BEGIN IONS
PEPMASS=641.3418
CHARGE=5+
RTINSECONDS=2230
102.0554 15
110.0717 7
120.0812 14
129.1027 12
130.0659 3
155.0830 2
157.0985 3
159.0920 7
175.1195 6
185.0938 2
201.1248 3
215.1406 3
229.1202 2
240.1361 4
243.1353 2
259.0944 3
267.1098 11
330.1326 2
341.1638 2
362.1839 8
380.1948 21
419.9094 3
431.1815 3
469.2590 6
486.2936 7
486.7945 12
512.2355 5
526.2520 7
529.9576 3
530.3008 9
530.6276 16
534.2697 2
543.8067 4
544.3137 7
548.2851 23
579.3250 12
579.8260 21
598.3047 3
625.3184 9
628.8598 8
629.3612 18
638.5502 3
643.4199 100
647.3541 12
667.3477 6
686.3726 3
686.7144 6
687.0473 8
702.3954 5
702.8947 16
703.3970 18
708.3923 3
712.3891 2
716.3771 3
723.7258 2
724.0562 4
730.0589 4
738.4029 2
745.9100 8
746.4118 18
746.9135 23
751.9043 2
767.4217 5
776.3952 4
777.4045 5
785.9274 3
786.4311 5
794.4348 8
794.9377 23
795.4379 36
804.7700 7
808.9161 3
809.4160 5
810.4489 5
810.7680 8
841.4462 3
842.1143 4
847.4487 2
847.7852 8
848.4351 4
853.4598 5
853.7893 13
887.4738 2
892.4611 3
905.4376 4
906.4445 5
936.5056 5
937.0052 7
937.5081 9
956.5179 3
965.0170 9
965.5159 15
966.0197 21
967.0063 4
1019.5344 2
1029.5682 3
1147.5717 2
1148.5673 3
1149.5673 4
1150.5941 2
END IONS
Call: HEIPAVEELEKGPWPSFVADAKQEALRR
Assignment confidence: 0.99
Modified residues: none; Theoretical neutral mass: 3201.6571 Da; Mass error: +4.8 ppm; Backbone bonds with an ion: 16 of 27; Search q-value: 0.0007; Precursor neutral mass: 3201.673 Da
Labelled peaks: 548.2851 -> b5; 380.1948 -> b3; 102.0554 -> imm. E; 120.0812 -> imm. F; 647.3541 -> b6; 579.3250 -> y10²⁺; 267.1098 -> b2; 362.1839 -> b3-H2O; 745.9100 -> y13²⁺; 794.4348 -> y14²⁺; 628.8598 -> y11²⁺; 159.0920 -> imm. W; 526.2520 -> int(PAVEE); 110.0717 -> imm. H; 486.2936 -> y8²⁺; 469.2590 -> int(KGPW); 175.1195 -> y1; 786.4311 -> y14-NH3²⁺ M+1; 702.3954 -> y12²⁺; 776.3952 -> b7; 905.4376 -> b8; 543.8067 -> y9²⁺; 529.9576 -> y14³⁺; 785.9274 -> y14-NH3²⁺; 341.1638 -> int(GPW); 1147.5717 -> b10; 887.4738 -> y15²⁺

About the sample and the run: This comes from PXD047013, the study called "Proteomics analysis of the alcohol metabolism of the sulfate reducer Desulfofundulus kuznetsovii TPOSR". The sample derives from Desulfofundulus sp. TPOSR. Peptides were generated by digestion with trypsin. These are HCD spectra acquired on Orbitrap Exploris 480.